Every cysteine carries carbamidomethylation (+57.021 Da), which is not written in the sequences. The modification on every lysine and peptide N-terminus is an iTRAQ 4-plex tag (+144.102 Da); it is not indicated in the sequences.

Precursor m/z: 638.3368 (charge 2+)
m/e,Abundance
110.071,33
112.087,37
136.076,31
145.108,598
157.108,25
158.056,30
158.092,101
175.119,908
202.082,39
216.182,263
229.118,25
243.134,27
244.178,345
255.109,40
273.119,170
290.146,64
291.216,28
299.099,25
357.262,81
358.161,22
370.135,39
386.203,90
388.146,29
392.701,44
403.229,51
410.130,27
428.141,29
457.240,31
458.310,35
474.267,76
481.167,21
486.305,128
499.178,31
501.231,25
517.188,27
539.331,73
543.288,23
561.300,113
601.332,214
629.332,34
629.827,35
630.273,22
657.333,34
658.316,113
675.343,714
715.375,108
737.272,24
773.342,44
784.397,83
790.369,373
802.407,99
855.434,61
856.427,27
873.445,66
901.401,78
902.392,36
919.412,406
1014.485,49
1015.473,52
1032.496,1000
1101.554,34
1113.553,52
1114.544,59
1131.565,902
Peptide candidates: {"VLEDNSALDR": 0.99}
PTMs: only the fixed ones
Precursor error: +0.2 ppm
Matched intensity: 81%
Backbone bonds with an ion: 9 of 9
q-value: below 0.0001
Protein: Dipeptidyl peptidase 4 (Dpp4, P28843)
Position in protein: 487-496
Protein's organism: Mus musculus
Order not shown by the fragments: none
Peaks accounted for:
112.087  R-NH3 immonium
145.108  tag ion
157.108  y1-H2O
158.092  y1-NH3
175.119  y1
202.082  NS internal
216.182  a1
229.118  LD internal
243.134  LE internal
244.178  b1
273.119  y2-NH3
290.146  y2
357.262  b2
358.161  LED internal
386.203  y3-NH3
388.146  DNSA internal
403.229  y3
457.240  y4-NH3
458.310  a3
474.267  y4
486.305  b3
543.288  y5-H2O
561.300  y5
601.332  b4
629.332  p-H2O++
629.827  p-NH3++
657.333  y6-H2O
658.316  y6-NH3
675.343  y6
715.375  b5
773.342  y7-NH3
784.397  b6-H2O
790.369  y7
802.407  b6
855.434  b7-H2O
873.445  b7
901.401  y8-H2O
902.392  y8-NH3
919.412  y8
1014.485  y9-H2O
1015.473  y9-NH3
1032.496  y9
1101.554  b9

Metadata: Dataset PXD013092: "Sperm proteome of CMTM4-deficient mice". Biological source: Mus musculus. Conditions of this sample: material: sperm; itraq mix: Cmtm4 knockout and wild type. Digestion of the proteins employed trypsin. The mass spectrometer was Q Exactive.